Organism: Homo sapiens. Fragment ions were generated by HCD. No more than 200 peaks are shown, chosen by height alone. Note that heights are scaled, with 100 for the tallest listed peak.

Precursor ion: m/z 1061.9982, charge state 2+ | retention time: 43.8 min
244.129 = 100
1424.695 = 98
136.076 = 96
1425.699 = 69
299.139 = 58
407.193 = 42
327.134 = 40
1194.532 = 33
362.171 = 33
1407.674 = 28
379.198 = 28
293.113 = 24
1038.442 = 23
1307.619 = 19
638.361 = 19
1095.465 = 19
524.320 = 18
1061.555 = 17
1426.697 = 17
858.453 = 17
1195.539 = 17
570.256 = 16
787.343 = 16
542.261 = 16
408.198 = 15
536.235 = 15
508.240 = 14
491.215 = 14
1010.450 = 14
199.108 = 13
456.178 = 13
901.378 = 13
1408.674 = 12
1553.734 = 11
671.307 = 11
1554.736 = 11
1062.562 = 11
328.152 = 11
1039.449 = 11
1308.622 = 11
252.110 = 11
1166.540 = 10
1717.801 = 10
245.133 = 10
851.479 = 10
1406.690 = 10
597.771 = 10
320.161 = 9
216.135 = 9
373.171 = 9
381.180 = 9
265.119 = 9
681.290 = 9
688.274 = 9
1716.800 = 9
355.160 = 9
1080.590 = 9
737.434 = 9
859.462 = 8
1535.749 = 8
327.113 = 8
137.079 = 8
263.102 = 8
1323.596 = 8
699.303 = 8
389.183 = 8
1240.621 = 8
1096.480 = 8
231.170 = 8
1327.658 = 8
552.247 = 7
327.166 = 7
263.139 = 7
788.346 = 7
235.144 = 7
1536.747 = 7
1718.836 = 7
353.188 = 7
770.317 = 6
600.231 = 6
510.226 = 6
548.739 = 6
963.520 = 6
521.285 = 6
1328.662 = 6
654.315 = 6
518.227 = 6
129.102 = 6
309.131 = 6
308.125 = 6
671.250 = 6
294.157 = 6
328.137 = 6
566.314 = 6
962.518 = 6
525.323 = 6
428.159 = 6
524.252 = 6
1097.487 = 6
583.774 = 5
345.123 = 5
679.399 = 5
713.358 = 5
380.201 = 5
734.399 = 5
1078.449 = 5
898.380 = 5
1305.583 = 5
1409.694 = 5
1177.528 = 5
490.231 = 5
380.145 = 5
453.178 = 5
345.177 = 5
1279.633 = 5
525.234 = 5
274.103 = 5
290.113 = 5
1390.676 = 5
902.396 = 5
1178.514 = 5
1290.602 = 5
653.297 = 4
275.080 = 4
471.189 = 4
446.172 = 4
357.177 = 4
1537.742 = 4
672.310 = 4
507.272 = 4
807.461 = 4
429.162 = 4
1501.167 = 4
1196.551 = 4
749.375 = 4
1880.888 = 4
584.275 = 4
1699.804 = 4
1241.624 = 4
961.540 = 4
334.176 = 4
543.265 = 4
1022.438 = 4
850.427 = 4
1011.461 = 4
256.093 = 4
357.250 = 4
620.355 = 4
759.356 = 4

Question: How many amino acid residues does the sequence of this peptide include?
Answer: Peptide length = 19 residues.

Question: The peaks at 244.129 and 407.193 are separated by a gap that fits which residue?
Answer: The gap is 163.064, which matches tyrosine (Y), residue mass 163.063.

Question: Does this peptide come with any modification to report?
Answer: Yes, as follows: carbamidomethylation on C9.

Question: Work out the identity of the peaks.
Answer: y2 +LV at 231.170; y5 +HGV at 524.320; y6 +N at 638.361; y7 +V at 737.434; y8 +N at 851.479; y10 +TQ at 1080.590; y11 +C[Carbamidomethyl] at 1240.621; y12 +S at 1327.658; y13 +P at 1424.695; y14 +E at 1553.734; y15 +Y at 1716.800; b3 +SGV at 244.129; b4 +Y at 407.193; b5 +Y at 570.256; b6 +E at 699.303; y9-NH3 at 962.518; y13-H2O at 1406.690; y13-NH3 at 1407.674; b4-H2O at 389.183; b5-H2O at 552.247; b6-H2O at 681.290; a3 at 216.135; a4 at 379.198; a5 at 542.261; a6 at 671.307; VY-CO internal at 235.144; NH internal at 252.110; VY internal at 263.139; YE-CO internal at 265.119; YE internal at 293.113; HGV internal at 294.157; YY-CO internal at 299.139; NHG internal at 309.131; GVY internal at 320.161; PSC[Carbamidomethyl]-H2O internal at 327.113; YY internal at 327.134; PSC[Carbamidomethyl] internal at 345.123; VNHG internal at 408.198; PSC[Carbamidomethyl]T internal at 446.172; YYE internal at 456.178; PSC[Carbamidomethyl]TQN internal at 688.274; imm. Y at 136.076; imm. Y iso1 at 137.079; b3 iso1 at 245.133; YY internal iso1 at 328.137; a4 iso1 at 380.201; y5 iso1 at 525.323; a5 iso1 at 543.265; a6 iso1 at 672.310; y9-NH3 iso1 at 963.520; y11 iso1 at 1241.624; y12 iso1 at 1328.662; y13-NH3 iso1 at 1408.674; y13 iso1 at 1425.699; y13 iso2 at 1426.697; y14 iso1 at 1554.736; y15 iso1 at 1717.801

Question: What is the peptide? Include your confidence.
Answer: SGVYYEPSC[Carbamidomethyl]TQNVNHGVLV
Probability correct: 0.99

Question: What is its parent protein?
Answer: Cathepsin S (CTSS, P25774), residues 264 to 282.

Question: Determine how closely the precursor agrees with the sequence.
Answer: By calculation the m/z is 1061.9968, which means an error of +1.4 ppm.

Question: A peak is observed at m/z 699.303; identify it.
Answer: Ion b6 is the peak at m/z 699.303: the first 6 residues (SGVYYE), charge 1+.